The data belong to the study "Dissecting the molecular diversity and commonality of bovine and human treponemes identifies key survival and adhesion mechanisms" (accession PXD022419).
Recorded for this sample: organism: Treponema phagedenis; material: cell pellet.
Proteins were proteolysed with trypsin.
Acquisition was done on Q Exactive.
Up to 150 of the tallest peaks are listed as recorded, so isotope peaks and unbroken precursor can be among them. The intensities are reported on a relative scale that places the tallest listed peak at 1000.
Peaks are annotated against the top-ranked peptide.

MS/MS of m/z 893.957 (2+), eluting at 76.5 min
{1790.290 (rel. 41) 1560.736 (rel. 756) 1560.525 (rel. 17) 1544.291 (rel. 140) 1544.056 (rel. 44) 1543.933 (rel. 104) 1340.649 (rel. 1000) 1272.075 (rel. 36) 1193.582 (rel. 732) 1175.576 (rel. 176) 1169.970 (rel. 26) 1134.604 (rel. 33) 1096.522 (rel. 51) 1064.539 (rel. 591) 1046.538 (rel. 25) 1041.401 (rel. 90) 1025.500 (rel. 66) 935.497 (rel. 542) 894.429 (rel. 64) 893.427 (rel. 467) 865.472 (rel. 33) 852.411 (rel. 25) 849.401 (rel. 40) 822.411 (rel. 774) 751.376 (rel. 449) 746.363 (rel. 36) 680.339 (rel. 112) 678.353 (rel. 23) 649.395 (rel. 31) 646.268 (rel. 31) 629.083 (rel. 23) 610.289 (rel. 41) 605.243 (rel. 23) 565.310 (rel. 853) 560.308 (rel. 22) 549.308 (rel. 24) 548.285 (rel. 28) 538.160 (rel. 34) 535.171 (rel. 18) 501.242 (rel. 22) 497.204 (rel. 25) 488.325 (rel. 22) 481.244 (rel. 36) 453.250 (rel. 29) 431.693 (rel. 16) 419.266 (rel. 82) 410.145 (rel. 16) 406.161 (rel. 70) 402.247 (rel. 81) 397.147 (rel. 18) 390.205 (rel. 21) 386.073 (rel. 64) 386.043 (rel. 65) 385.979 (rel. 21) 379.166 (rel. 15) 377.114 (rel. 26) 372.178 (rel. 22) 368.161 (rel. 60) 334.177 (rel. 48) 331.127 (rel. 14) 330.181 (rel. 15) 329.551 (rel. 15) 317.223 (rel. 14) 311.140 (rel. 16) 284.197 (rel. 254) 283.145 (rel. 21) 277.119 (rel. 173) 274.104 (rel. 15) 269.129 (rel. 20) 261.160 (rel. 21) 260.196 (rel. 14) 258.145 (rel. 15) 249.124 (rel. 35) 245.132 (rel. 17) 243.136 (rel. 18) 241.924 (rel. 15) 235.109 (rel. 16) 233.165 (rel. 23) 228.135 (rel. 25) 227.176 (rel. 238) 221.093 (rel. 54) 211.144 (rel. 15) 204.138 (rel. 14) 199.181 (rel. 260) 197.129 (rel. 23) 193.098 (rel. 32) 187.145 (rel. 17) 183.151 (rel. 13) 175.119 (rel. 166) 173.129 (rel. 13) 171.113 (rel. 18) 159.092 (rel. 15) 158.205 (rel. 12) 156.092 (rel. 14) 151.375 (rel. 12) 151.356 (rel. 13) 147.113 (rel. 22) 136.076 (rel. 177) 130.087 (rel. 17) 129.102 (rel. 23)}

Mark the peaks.
136.076 is Y immonium, 171.113 is internal LG, 175.119 is y1, 193.098 is internal GY-CO, 199.181 is a2, 221.093 is internal GY, 227.176 is b2, 228.135 is internal GAV, 243.136 is internal EL, 283.145 is internal YF-CO, 284.197 is b3, 311.140 is internal YF, 334.177 is internal LGY, 368.161 is internal GYF, 372.178 is internal EEL, 402.247 is y4, 406.161 is internal FEE, 481.244 is internal LGYF, 497.204 is internal GYFE, 548.285 is y5-NH3, 565.310 is y5, 680.339 is y6, 751.376 is y7, 822.411 is y8, 852.411 is b7, 935.497 is y9, 1046.538 is y10-H2O, 1064.539 is y10, 1175.576 is y11-H2O, 1193.582 is y11, 1340.649 is y12, 1560.736 is y14

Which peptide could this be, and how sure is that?
ILGYFEELAADYGAVR
Posterior probability: 99%
Probably co-isolated: EFVQC[Carbamidomethyl]DFDIVGSDAAC[Carbamidomethyl]TDFEILK, charge 3, m/z 893.74; its peaks: 147.113 is y1, 260.196 is y2, 277.119 is b2, 649.395 is y5, 865.472 is y7, 1025.500 is y8, 1041.401 is b8